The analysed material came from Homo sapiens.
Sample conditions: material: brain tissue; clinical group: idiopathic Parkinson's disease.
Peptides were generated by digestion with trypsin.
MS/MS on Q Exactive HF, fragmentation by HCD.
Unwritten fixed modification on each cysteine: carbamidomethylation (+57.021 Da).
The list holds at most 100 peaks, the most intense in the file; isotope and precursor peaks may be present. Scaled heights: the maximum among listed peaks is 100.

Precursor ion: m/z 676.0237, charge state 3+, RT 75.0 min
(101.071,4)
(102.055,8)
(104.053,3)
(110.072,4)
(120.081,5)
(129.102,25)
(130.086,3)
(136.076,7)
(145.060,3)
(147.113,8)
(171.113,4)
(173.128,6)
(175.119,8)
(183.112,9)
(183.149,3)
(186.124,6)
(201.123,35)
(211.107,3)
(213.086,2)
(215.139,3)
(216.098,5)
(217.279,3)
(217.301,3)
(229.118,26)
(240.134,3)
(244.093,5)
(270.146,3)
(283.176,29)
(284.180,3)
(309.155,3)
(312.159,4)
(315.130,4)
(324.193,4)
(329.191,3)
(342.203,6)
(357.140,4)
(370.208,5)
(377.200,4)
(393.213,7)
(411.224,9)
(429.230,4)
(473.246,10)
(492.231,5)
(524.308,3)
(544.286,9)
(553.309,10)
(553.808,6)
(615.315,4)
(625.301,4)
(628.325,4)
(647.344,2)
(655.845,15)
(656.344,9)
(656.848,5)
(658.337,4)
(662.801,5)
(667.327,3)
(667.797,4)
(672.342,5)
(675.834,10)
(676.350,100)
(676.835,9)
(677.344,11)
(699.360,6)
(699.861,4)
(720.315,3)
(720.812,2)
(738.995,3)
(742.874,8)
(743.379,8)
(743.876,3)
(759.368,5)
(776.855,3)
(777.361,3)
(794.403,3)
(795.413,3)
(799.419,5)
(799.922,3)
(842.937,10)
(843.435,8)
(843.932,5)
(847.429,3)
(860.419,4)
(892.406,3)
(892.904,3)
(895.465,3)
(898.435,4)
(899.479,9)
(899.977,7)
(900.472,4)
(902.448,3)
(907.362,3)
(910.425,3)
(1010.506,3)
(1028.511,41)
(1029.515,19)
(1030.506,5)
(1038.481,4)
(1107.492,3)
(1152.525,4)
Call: EVLSLSSPGKPATSGAAGSPGR (prob. 0.99)
Error: +0.1 ppm
Backbone bonds with an ion: 15 of 21
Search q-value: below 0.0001
Protein match: Adhesion G protein-coupled receptor B2 (ADGRB2, O60241)
Location: 764-785
Measured neutral mass: 2025.049 Da
Order taken from the database: E1-V2, P8-K10, P11-A12, G18-S19, P20-G21
Peaks accounted for:
m/z 102.055: a1
m/z 145.060: SG internal
m/z 175.119: y1
m/z 186.124: GK internal
m/z 201.123: a2
m/z 211.107: b2-H2O
m/z 216.098: SGA internal
m/z 229.118: b2
m/z 270.146: PAT internal
m/z 283.176: PGK internal
m/z 284.180: PGK internal iso1
m/z 324.193: b3-H2O
m/z 329.191: y3
m/z 342.203: b3
m/z 370.208: SPGK internal
m/z 411.224: b4-H2O
m/z 429.230: b4
m/z 473.246: y5
m/z 524.308: b5-H2O
m/z 544.286: y6
m/z 615.315: y7
m/z 655.845: y15++
m/z 656.344: y15++ iso1
m/z 656.848: y15++ iso2
m/z 672.342: y8
m/z 699.360: y16++
m/z 699.861: y16++ iso1
m/z 742.874: y17++
m/z 743.379: y17++ iso1
m/z 743.876: y17++ iso2
m/z 759.368: y9
m/z 799.419: y18++
m/z 799.922: y18++ iso1
m/z 842.937: y19++
m/z 843.435: y19++ iso1
m/z 843.932: y19++ iso2
m/z 860.419: y10
m/z 899.479: y20++
m/z 899.977: y20++ iso1
m/z 900.472: y20++ iso2
m/z 1010.506: y12-H2O
m/z 1028.511: y12
m/z 1029.515: y12 iso1